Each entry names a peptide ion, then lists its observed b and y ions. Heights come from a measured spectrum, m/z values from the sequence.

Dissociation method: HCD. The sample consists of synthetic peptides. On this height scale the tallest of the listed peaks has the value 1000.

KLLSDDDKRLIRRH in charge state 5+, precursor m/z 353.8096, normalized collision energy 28
[
156.0768  100 <y1>
242.1863  170 <b2>
284.1876  30 <y6^3>
326.8859  650 <y7^3>
347.7272  30 <y5^2>
355.2704  130 <b3>
365.2282  270 <y8^3>
403.5705  450 <y9^3>
441.9128  520 <y10^3>
442.3024  10 <b4>
470.9235  1000 <y11^3>
489.8252  40 <y7^2>
508.6182  90 <y12^3>
547.3387  20 <y8^2>
604.8522  20 <y9^2>
]

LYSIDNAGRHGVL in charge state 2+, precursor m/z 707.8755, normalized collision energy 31
[
132.1019  130 <y1>
277.1547  560 <b2>
364.1867  560 <b3>
412.2303  60 <y8^2>
425.2507  160 <y4>
469.7438  150 <y9^2>
526.2858  250 <y10^2>
564.2833  190 <b10^2>
569.8018  930 <y11^2>
581.3518  60 <y5>
592.2977  100 <b5>
592.7940  720 <b11^2>
638.3733  510 <y6>
642.3282  720 <b12^2>
651.3335  710 <y12^2>
709.4104  290 <y7>
823.4533  620 <y8>
938.4802  1000 <y9>
990.5003  160 <b9>
1051.5643  280 <y10>
1138.5963  990 <y11>
1301.6597  70 <y12>
]

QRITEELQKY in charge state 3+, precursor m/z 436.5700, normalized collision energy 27
[
182.0812  731 <y1>
250.1530  60 <b4^2>
276.1630  134 <y4^2>
285.1670  179 <b2>
310.1761  1000 <y2>
314.6743  104 <b5^2>
379.1956  104 <b6^2>
398.2510  224 <b3>
438.2347  343 <y3>
499.2987  373 <b4>
551.3188  433 <y4>
628.3413  612 <b5>
680.3614  343 <y5>
757.3839  746 <b6>
809.4039  104 <y6>
870.4680  104 <b7>
998.5266  75 <b8>
]

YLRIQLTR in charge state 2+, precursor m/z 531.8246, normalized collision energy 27
[
175.1190  1000 <y1>
276.1666  130 <y2>
277.1547  140 <b2>
389.2507  130 <y3>
393.7509  130 <y6^2>
394.2449  60 <b6^2>
433.2558  260 <b3>
444.7687  60 <b7^2>
450.2929  50 <y7^2>
517.3093  360 <y4>
546.3398  70 <b4>
630.3933  550 <y5>
674.3984  190 <b5>
786.4944  70 <y6>
787.4825  280 <b6>
888.5302  660 <b7>
]

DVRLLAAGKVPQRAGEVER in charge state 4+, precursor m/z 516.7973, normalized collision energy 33
[
175.1190  50 <y1>
347.8527  50 <y9^3>
371.2037  20 <b3>
403.2299  20 <y3>
423.5739  10 <y11^3>
442.5810  20 <y12^3>
466.2600  40 <y13^3>
472.7491  10 <y8^2>
484.2878  40 <b4>
489.9391  20 <y14^3>
512.3191  100 <b10^2>
521.2755  1000 <y9^2>
570.8096  240 <y10^2>
597.3719  70 <b5>
634.8571  40 <y11^2>
660.3311  30 <y6>
663.3679  140 <y12^2>
668.4090  100 <b6>
698.8864  70 <y13^2>
734.4050  30 <y14^2>
739.4461  70 <b7>
796.4676  90 <b8>
924.5625  30 <b9>
]

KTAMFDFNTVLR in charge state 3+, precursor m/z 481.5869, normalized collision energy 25
[
175.1190  110 <y1>
194.1394  20 <y3^2>
230.1499  40 <b2>
244.6632  50 <y4^2>
288.2030  420 <y2>
301.1870  50 <b3>
301.6847  40 <y5^2>
347.6651  50 <b6^2>
375.2189  40 <y6^2>
387.2714  440 <y3>
421.1993  10 <b7^2>
432.2275  310 <b4>
478.2207  10 <b8^2>
488.3191  650 <y4>
528.7446  50 <b9^2>
579.2960  180 <b5>
602.3621  540 <y5>
694.3229  1000 <b6>
749.4304  100 <y6>
841.3913  240 <b7>
864.4574  40 <y7>
955.4342  90 <b8>
1056.4819  20 <b9>
]

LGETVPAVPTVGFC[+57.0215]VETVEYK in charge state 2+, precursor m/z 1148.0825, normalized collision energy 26
[
171.1128  10 <b2>
300.1554  130 <b3>
310.1761  50 <y2>
401.2031  110 <b4>
439.2187  20 <y3>
500.2715  220 <b5>
597.3243  20 <b6>
639.3348  50 <y5>
668.3614  130 <b7>
764.8712  190 <y13^2>
767.4298  140 <b8>
814.4055  40 <y14^2>
898.4504  340 <y16^2>
947.9846  20 <y17^2>
1231.5664  150 <y10>
1330.6348  20 <y11>
1431.6825  20 <y12>
1528.7352  1000 <y13>
1627.8036  50 <y14>
1795.8936  570 <y16>
]

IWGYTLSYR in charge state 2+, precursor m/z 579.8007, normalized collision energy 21
[
300.1707  450 <b2>
357.1921  60 <b3>
425.2143  40 <y3>
520.2554  30 <b4>
523.2587  150 <y8^2>
538.2984  40 <y4>
621.3031  10 <b5>
639.3461  130 <y5>
734.3872  10 <b6>
802.4094  60 <y6>
859.4308  1000 <y7>
1045.5101  110 <y8>
]

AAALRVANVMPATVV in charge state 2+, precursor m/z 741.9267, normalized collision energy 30
[
214.1186  10 <b3>
217.1547  80 <y2>
318.2024  30 <y3>
384.2298  30 <b8^2>
433.7640  130 <b9^2>
483.3038  20 <b5>
486.2922  240 <y5>
499.2842  40 <b10^2>
547.8106  40 <b11^2>
582.3722  10 <b6>
583.3292  10 <b12^2>
617.3327  50 <y6>
633.8530  20 <b13^2>
653.4093  40 <b7>
767.4523  60 <b8>
866.5207  270 <b9>
997.5612  1000 <b10>
1165.6510  70 <b12>
1266.6987  60 <b13>
]

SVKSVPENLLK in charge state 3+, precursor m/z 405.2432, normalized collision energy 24
[
147.1128  120 <y1>
187.1077  90 <b2>
187.1441  10 <y3^2>
251.1552  10 <b5^2>
260.1969  90 <y2>
299.6816  70 <b6^2>
315.2027  90 <b3>
357.2133  1000 <y6^2>
373.2809  60 <y3>
402.2347  100 <b4>
477.7664  10 <b9^2>
487.3239  260 <y4>
501.3031  370 <b5>
514.3110  190 <y9^2>
563.8452  10 <y10^2>
598.3559  90 <b6>
616.3665  240 <y5>
713.4192  480 <y6>
727.3985  40 <b7>
841.4414  40 <b8>
899.5197  30 <y8>
]

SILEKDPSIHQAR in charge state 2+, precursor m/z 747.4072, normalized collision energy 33
[
175.1190  85 <y1>
201.1234  253 <b2>
246.1561  28 <y2>
314.2074  155 <b3>
374.2146  42 <y3>
404.7249  70 <y7^2>
443.2500  56 <b4>
511.2736  127 <y4>
526.2858  85 <y9^2>
590.8071  42 <y10^2>
624.3576  14 <y5>
647.3491  141 <y11^2>
686.3719  169 <b6>
808.4424  1000 <y7>
923.4694  282 <y8>
1051.5643  155 <y9>
1120.5997  28 <b10>
1180.6069  127 <y10>
1293.6909  56 <y11>
]

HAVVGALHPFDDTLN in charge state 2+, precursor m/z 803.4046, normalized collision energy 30
[
133.0608  100 <y1>
209.1033  1000 <b2>
246.1448  50 <y2>
308.1717  400 <b3>
393.2245  60 <b8^2>
407.2401  190 <b4>
441.7509  20 <b9^2>
464.2616  60 <b5>
515.2851  20 <b10^2>
535.2987  120 <b6>
572.7985  70 <b11^2>
577.2464  30 <y5>
630.3120  170 <b12^2>
648.3828  270 <b7>
680.8359  240 <b13^2>
737.3779  110 <b14^2>
785.4417  380 <b8>
821.3676  370 <y7>
958.4265  60 <y8>
1029.5629  20 <b10>
1071.5105  20 <y9>
1144.5898  20 <b11>
1199.5691  130 <y11>
1298.6376  130 <y12>
1360.6644  30 <b13>
1397.7059  130 <y13>
1468.7430  70 <y14>
]

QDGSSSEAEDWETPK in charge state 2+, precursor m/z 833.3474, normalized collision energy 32
[
147.1128  150 <y1>
244.0928  260 <b2>
244.1656  1000 <y2>
301.1143  120 <b3>
345.2133  520 <y3>
388.1463  80 <b4>
474.2558  110 <y4>
475.1783  10 <b5>
660.3351  380 <y5>
691.2529  20 <b7>
762.2900  20 <b8>
775.3621  260 <y6>
904.4047  360 <y7>
975.4418  580 <y8>
1006.3596  10 <b10>
1104.4844  320 <y9>
1191.5165  410 <y10>
1278.5485  300 <y11>
1365.5804  100 <y12>
1422.6019  250 <y13>
1537.6289  90 <y14>
]

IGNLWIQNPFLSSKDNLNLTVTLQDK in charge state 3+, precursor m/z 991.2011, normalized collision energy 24
[
262.1397  40 <y2>
285.1557  680 <b3>
390.1983  80 <y3>
398.2398  360 <b4>
503.2824  40 <y4>
584.3191  400 <b5>
604.3301  160 <y5>
697.4032  200 <b6>
703.3985  80 <y6>
751.4147  40 <y13^2>
794.9307  120 <y14^2>
804.4462  200 <y7>
825.4617  120 <b7>
838.4467  240 <y15^2>
894.9887  40 <y16^2>
914.4730  40 <b16^2>
917.5302  80 <y8>
939.5047  120 <b8>
1017.0493  640 <y18^2>
1031.5731  160 <y9>
1074.0708  520 <y19^2>
1138.1001  760 <y20^2>
1194.6421  1000 <y21^2>
1258.7002  40 <y11>
1287.6818  960 <y22^2>
1344.2238  120 <y23^2>
1373.7271  80 <y12>
1429.7560  80 <y25^2>
]